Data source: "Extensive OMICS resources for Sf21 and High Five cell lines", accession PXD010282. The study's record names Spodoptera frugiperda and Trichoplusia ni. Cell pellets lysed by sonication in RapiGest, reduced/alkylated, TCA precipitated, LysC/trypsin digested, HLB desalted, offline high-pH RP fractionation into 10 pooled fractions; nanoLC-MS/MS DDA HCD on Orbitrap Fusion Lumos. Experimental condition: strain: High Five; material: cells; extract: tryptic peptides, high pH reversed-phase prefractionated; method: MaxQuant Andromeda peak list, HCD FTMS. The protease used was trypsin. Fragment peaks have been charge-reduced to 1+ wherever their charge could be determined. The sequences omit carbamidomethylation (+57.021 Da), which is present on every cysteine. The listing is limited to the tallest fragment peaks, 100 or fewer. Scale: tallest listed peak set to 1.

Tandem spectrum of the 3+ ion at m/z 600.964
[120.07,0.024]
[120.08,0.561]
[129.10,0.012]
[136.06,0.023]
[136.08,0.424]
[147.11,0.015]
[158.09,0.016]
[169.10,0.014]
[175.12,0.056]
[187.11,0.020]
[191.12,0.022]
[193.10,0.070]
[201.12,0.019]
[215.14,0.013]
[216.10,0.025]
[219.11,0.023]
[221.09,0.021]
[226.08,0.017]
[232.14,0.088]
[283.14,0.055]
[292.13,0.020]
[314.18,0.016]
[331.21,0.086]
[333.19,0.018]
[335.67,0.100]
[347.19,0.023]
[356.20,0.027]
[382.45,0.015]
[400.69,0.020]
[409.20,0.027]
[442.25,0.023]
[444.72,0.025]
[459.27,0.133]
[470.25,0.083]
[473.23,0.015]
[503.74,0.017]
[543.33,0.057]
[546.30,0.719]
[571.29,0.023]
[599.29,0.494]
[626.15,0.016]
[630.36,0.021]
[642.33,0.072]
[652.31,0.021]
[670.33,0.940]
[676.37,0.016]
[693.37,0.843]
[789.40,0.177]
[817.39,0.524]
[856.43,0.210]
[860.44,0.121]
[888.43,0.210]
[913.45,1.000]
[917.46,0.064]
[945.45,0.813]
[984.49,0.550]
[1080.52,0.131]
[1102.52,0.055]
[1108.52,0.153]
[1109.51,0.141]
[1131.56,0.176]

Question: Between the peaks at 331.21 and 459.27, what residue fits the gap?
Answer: Taking the difference yields 128.06, in agreement with glutamine (Q), residue mass 128.06.

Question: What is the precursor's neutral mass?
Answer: Evaluating 3 × (m/z − 1.00728) gives 1799.870 Da.

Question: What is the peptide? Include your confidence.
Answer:
1) RAQNEAFAGYFSQVGR | high

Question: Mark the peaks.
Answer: 120.08 F immonium, 136.08 Y immonium, 158.09 y1-17, 175.12 y1, 191.12 int AF-28, 193.10 int GY-28, 216.10 int SQ, 219.11 int AF, 221.09 int GY, 232.14 y2, 292.13 int AGY, 314.18 y3-17, 331.21 y3, 335.67 b6^2+, 347.19 y6^2+, 356.20 b3, 400.69 b7-17^2+, 409.20 b7^2+, 444.72 b8^2+, 459.27 y4, 470.25 b4, 473.23 b9^2+, 546.30 y5, 571.29 a5, 599.29 b5, 642.33 a6, 652.31 b6-18, 670.33 b6, 693.37 y6, 789.40 a7, 817.39 b7, 856.43 y7, 860.44 a8, 888.43 b8, 913.45 y8, 917.46 a9, 945.45 b9, 984.49 y9, 1080.52 a10, 1108.52 b10, 1131.56 y10